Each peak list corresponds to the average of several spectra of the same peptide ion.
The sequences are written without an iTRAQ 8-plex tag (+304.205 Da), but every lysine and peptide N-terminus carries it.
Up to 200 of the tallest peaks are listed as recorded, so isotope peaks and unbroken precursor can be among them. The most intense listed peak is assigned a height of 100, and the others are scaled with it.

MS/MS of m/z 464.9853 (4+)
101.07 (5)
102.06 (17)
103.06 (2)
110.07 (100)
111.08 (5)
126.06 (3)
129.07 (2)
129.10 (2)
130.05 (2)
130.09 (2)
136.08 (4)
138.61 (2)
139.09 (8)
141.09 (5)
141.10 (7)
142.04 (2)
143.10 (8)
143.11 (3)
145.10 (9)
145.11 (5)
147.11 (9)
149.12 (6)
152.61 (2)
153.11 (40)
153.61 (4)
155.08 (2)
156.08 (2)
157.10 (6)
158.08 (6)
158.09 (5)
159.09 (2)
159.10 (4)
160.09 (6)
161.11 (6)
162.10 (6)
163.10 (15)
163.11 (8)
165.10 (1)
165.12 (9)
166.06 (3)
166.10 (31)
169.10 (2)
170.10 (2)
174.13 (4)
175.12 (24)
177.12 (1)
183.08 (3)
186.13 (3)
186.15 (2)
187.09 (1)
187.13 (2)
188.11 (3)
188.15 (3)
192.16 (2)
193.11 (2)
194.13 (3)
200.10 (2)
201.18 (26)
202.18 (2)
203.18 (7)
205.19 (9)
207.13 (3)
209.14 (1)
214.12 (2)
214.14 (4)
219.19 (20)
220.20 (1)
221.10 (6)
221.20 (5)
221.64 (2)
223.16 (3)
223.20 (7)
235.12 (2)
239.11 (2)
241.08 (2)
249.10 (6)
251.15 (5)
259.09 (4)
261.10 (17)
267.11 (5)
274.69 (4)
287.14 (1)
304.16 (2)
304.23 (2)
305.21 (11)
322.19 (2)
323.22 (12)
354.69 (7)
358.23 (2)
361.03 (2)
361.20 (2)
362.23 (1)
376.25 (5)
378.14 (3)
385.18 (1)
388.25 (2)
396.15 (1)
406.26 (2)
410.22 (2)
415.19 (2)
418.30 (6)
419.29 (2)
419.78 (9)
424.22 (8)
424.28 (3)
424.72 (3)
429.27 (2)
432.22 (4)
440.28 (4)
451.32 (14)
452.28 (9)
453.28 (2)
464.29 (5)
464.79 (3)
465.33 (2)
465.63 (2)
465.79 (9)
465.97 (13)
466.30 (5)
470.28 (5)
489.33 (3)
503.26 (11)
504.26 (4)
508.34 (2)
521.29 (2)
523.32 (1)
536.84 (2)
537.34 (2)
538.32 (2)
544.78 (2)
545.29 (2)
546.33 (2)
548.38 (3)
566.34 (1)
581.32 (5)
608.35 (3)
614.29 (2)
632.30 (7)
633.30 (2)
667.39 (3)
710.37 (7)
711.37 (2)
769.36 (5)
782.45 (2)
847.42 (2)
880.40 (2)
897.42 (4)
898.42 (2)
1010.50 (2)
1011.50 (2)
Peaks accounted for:
175.12  y1
304.16  y2
432.22  y3
503.26  y4
632.30  y5
769.36  y6
385.18  y6^2+
897.42  y7
1010.50  y8
452.28  b1
581.32  b2
710.37  b3
847.42  b4
424.22  b4^2+
544.78  b6^2+
158.09  y1-17
287.14  y2-17
415.19  y3-17
614.29  y5-18
880.40  y7-17
424.28  a1
378.14  int(EEH-18)
396.15  int(EEH)
101.07  imm(Q)
102.06  imm(E)
110.07  imm(H)
305.21  intact tag
111.08  imm(H) M+1
424.72  b4^2+ M+1
453.28  b1 M+1
504.26  y4 M+1
545.29  b6^2+ M+1
633.30  y5 M+1
711.37  b3 M+1
898.42  y7 M+1
1011.50  y8 M+1
Putative IDs: {"FEEHLQHEAQER": "99%"}
PTMs: only the fixed ones; Matched intensity: 32%; Bond coverage: 11 of 11; From protein: Universal stress protein UP12 (uspG, P39177); Residues: 58-69; Species: Escherichia coli

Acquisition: The sample derives from Escherichia coli. Fragment ions were generated by HCD.